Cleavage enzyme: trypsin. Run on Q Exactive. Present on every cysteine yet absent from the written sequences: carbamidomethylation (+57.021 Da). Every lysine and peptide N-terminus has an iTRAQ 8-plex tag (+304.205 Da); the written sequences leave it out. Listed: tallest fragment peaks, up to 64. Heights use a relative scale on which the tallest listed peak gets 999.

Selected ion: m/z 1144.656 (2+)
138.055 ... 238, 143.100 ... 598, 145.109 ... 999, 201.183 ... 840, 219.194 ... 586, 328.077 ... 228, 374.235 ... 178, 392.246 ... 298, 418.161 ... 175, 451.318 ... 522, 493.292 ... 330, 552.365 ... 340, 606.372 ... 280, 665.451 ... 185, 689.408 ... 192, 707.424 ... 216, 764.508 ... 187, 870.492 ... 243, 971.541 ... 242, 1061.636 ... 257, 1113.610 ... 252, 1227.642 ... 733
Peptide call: STLTYTAANPEAVITK (85%); something unlisted (15%)
Elemental formula: C88[13C]14H170N24[15N]2O32
Calculated monoisotopic mass: 2287.2885 Da
Share of listed intensity explained: 53%
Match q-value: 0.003
Precursor neutral mass: 2287.297 Da
Peak annotations: [(392.25, "b1"), (451.32, "y1"), (493.29, "b2"), (552.37, "y2"), (606.37, "b3"), (665.45, "y3"), (689.41, "b4-H2O"), (707.42, "b4"), (764.51, "y4"), (870.49, "b5"), (971.54, "b6"), (1061.64, "y7"), (1113.61, "b8"), (1227.64, "b9")]